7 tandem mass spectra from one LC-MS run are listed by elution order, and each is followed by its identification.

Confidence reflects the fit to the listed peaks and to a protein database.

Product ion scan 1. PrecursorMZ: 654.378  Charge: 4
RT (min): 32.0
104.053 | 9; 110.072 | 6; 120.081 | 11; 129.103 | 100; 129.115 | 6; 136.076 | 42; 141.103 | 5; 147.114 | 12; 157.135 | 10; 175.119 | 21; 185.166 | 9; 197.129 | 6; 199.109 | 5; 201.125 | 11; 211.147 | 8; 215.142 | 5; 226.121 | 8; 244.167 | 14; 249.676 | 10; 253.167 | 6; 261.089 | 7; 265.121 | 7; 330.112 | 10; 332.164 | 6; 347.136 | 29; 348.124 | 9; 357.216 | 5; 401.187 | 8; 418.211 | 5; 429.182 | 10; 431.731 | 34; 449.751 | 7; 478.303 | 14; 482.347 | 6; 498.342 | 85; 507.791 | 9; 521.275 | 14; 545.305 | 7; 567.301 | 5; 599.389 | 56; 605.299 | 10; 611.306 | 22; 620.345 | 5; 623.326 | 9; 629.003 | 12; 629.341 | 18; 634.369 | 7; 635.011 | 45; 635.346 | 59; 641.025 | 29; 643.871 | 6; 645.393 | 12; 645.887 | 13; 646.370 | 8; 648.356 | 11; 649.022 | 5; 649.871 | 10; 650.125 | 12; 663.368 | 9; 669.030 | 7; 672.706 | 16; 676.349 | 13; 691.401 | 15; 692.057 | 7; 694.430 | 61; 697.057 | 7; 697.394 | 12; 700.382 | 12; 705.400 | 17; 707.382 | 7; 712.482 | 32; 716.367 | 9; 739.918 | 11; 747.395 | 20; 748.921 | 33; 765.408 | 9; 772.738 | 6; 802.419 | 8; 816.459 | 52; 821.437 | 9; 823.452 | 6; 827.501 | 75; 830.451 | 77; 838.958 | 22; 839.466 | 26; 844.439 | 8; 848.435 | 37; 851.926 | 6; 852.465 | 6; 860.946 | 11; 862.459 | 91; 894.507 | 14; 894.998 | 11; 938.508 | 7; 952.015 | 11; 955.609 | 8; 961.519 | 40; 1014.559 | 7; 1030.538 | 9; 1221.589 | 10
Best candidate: IRVIPDYPREGISYKDITPLLR
Probability: 0.99
Modified residues: none
Cleavages seen: 11 of 21
Peak annotations:
immonium R	129.115
immonium Y	136.076
y1	175.119
IT-H2O internal	197.129
TP internal	199.109
IS internal	201.125
IP internal	211.147
IT internal	215.142
y4²⁺	249.676
b2-NH3	253.167
KDI internal	357.216
y8²⁺	478.303
b4	482.347
y4	498.342
y5	599.389
b10²⁺	620.345
b16³⁺	635.011
b16³⁺+i	635.346
y16³⁺	641.025
prec-H2O⁴⁺	649.871
prec-NH3⁴⁺	650.125
b17³⁺	672.706
b6	694.430
b12²⁺	705.400
y6	712.482
b13-H2O²⁺	739.918
b13²⁺	748.921
b14-H2O²⁺	821.437
y7	827.501
b14²⁺	830.451
b15²⁺	894.507
b16²⁺	952.015
y8	955.609

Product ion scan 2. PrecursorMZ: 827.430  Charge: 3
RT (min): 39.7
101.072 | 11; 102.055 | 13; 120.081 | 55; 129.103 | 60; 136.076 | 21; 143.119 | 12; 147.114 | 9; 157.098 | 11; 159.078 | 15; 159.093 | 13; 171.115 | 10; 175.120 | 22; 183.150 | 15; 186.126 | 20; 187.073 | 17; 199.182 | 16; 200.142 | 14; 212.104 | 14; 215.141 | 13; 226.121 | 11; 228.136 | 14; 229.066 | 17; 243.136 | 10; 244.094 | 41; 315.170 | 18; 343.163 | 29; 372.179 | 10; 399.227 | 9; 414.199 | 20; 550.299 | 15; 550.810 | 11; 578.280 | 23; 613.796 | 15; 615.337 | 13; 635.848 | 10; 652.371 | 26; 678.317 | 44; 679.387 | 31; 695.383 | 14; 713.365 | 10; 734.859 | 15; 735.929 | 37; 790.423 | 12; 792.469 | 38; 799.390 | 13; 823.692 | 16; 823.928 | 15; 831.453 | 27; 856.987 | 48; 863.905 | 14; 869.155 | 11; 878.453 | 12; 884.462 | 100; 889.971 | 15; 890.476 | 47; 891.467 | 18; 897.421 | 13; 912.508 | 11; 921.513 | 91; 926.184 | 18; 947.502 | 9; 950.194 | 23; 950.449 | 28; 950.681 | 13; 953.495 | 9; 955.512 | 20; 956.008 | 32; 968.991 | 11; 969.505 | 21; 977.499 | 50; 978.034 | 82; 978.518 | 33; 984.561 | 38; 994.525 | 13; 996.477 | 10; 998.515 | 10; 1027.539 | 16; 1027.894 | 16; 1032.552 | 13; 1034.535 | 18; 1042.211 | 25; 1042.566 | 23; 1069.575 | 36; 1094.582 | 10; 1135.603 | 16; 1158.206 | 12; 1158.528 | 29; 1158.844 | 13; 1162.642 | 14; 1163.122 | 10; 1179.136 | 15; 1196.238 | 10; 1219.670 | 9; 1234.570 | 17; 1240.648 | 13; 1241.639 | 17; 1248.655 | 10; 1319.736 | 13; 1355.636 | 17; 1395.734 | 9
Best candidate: DAGVAIWPQFYDKVPKDFIDR
Probability: 0.99
Modified residues: none
Cleavages seen: 10 of 20
Peak annotations:
immonium Q	101.072
immonium F	120.081
immonium Y	136.076
a2	159.078
immonium W	159.093
y1	175.120
b2	187.073
AGV internal	228.136
b3	244.094
a4	315.170
b4	343.163
b5	414.199
y4	550.299
y9-NH3²⁺	550.810
b7	713.365
y14²⁺	884.462
y7	890.476
y15-NH3²⁺	968.991
y15²⁺	977.499
y17²⁺	1069.575
prec²⁺	1240.648
y11	1395.734

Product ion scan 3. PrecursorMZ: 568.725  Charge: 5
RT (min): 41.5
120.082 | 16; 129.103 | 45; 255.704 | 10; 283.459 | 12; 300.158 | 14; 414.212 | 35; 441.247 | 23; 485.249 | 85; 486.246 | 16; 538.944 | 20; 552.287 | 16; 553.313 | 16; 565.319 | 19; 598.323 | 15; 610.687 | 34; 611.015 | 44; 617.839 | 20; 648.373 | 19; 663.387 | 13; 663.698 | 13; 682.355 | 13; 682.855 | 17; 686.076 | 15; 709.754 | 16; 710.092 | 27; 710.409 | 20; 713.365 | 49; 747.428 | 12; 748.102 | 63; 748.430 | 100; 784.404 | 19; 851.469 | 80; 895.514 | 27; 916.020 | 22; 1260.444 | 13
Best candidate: RQEAIDALIKPLKEELARYEAQVR
Probability: 0.90
Modified residues: none
Cleavages seen: 11 of 23
Peak annotations:
AID internal	300.158
b3	414.212
b4	485.249
y9²⁺	553.313
prec-NH3⁵⁺	565.319
b5	598.323
y15³⁺	610.687
y10²⁺	617.839
y16³⁺	648.373
y11²⁺	682.355
y11²⁺+i	682.855
y17³⁺	686.076
y18³⁺	709.754
y18³⁺+i	710.092
PLKEEL internal	710.409
b6	713.365
y19³⁺	748.102
y19³⁺+i	748.430
b7	784.404
y14²⁺	851.469
b16-NH3²⁺	916.020

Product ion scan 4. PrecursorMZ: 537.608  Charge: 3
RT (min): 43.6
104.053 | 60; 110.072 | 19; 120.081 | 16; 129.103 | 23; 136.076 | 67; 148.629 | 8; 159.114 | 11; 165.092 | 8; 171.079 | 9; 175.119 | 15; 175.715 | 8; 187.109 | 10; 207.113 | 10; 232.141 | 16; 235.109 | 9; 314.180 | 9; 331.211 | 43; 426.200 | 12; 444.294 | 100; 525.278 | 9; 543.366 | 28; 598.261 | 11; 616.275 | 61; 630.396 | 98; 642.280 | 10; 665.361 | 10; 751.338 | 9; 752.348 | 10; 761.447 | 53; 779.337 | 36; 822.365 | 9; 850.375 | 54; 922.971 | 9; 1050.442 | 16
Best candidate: HSYLDYAMSVIVGR
Probability: 0.99
Modified residues: none
Cleavages seen: 9 of 13
Peak annotations:
immonium M	104.053
immonium H	110.072
immonium Y	136.076
SV-CO internal	159.114
y1	175.119
SV internal	187.109
YA-CO internal	207.113
y2	232.141
YA internal	235.109
y3-NH3	314.180
y3	331.211
y4	444.294
y5	543.366
b5-H2O	598.261
b5	616.275
y6	630.396
b6	779.337
b7	850.375
b9-H2O	1050.442

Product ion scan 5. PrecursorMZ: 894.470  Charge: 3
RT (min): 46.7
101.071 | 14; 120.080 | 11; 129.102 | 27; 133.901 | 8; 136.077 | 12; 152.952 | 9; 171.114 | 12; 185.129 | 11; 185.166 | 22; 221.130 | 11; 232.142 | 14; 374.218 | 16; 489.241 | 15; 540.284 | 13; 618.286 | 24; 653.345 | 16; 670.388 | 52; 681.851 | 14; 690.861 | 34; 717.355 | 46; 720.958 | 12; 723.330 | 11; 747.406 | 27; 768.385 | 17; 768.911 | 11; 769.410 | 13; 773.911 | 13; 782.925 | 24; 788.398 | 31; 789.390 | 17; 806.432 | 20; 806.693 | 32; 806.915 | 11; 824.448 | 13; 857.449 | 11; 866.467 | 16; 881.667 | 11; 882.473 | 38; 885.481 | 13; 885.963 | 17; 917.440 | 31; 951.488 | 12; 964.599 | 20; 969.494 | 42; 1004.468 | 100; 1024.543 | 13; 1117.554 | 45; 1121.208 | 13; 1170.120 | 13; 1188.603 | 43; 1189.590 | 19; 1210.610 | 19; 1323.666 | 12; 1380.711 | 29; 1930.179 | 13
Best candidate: RILSAEPDSPGSLGIAISEAVEDAAGR
Probability: 0.99
Modified residues: none
Cleavages seen: 15 of 26
Peak annotations:
LG internal	171.114
IA internal	185.129
y2	232.142
y4	374.218
y5	489.241
y6	618.286
b13-H2O²⁺	653.345
b6	670.388
b14-H2O²⁺	681.851
b14²⁺	690.861
y7	717.355
b15²⁺	747.406
b16-H2O²⁺	773.911
b16²⁺	782.925
y8	788.398
b8	882.473
y9	917.440
b9-H2O	951.488
b9	969.494
y10	1004.468
y11	1117.554
y12	1188.603
b12	1210.610
b14	1380.711

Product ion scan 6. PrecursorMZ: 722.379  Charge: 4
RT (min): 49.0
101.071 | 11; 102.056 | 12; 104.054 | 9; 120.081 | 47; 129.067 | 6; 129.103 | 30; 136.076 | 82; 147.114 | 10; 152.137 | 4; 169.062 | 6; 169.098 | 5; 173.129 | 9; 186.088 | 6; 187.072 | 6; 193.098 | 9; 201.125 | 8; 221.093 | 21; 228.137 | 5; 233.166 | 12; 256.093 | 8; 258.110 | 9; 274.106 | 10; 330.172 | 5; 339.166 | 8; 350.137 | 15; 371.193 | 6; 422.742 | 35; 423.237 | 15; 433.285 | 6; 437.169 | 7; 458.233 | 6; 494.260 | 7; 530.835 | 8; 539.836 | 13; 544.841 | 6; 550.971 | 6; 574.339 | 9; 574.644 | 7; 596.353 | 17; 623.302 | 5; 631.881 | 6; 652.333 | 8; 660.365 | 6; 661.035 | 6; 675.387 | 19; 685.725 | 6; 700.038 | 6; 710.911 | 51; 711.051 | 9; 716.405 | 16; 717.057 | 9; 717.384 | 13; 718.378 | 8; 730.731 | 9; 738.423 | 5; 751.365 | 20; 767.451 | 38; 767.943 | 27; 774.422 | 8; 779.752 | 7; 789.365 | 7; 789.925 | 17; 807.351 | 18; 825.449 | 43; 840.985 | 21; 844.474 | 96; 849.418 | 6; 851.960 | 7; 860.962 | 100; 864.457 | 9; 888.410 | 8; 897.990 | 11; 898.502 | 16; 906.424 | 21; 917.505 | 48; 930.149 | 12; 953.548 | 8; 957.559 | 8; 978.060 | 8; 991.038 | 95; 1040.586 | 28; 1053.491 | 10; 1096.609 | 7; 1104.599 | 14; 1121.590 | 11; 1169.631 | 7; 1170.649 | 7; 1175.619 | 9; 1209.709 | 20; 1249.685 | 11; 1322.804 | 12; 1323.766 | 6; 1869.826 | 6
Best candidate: YGESLEQVFIAASELKEKLGAEAFEK
Probability: 0.99
Modified residues: none
Cleavages seen: 18 of 25
Peak annotations:
immonium Q	101.071
immonium E	102.056
immonium F	120.081
GA internal	129.067
y1-H2O	129.103
immonium Y	136.076
y1	147.114
GE-H2O internal	169.062
SL-CO internal	173.129
GE internal	187.072
a2	193.098
SL internal	201.125
b2	221.093
QV internal	228.137
GES-H2O internal	256.093
EQ internal	258.110
GES internal	274.106
y6-NH3²⁺	339.166
b3	350.137
LEQ internal	371.193
b4	437.169
y4	494.260
y5	623.302
y18³⁺	661.035
y7	751.365
y21³⁺	779.752
y14²⁺	789.925
b7	807.351
y15²⁺	825.449
y16-H2O²⁺	851.960
y16²⁺	860.962
y8	864.457
b8-H2O	888.410
b8	906.424
y17²⁺	917.505
y18²⁺	991.038
y19²⁺	1040.586
b9	1053.491
y20²⁺	1104.599
y10	1121.590
y11	1249.685

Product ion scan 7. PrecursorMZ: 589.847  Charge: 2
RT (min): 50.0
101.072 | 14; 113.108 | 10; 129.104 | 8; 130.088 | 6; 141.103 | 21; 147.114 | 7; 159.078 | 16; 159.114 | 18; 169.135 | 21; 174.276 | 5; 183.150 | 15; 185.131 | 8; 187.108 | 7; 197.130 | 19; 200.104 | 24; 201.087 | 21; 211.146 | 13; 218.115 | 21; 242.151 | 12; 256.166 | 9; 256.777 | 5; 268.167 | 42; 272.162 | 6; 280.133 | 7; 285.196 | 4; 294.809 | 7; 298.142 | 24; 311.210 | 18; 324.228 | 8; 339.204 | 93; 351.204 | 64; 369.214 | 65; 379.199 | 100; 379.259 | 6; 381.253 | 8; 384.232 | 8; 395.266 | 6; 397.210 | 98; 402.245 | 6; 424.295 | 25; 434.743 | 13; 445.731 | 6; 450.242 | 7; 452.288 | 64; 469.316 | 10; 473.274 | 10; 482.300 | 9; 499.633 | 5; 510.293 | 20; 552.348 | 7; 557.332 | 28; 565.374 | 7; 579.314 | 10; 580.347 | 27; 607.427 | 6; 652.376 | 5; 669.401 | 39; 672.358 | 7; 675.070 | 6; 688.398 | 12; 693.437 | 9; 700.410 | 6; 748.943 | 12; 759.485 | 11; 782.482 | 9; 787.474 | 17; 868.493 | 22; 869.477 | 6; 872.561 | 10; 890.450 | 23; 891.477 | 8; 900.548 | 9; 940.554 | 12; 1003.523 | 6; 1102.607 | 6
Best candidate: (-17.03)-QVSVIPVAALQA
Probability: 0.90
Modified residues: cyclisation to pyroglutamate on the N-terminus
Cleavages seen: 5 of 11
Peak annotations:
immonium Q	101.072
y2-H2O	200.104
y2-NH3	201.087
y2	218.115
VAA internal	242.151
AAL internal	256.166
PVA internal	268.167
b3-H2O	280.133
b3	298.142
PVAA internal	339.204
a4	369.214
b4-H2O	379.199
IPVA internal	381.253
b4	397.210
PVAAL internal	452.288
y5	473.274
a5	482.300
b5	510.293
PVAALQ internal	580.347
y7-NH3	652.376
y7	669.401
b7-H2O	688.398
y8	782.482

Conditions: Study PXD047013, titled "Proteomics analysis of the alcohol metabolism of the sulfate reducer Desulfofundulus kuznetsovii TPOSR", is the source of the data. The sample is from Desulfofundulus sp. TPOSR. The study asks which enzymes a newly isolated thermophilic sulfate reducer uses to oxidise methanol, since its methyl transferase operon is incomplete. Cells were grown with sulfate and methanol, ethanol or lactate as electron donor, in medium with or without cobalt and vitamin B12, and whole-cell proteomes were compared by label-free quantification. The sample: strain: TPOSR (DSM 110707); genome: GCF_011393055.1; material: cells; treatment: lactate (20 mM) as electron donor; time: mid-exponential phase. The sample was digested using trypsin. Which instrument and fragmentation? Orbitrap Exploris 480 and HCD.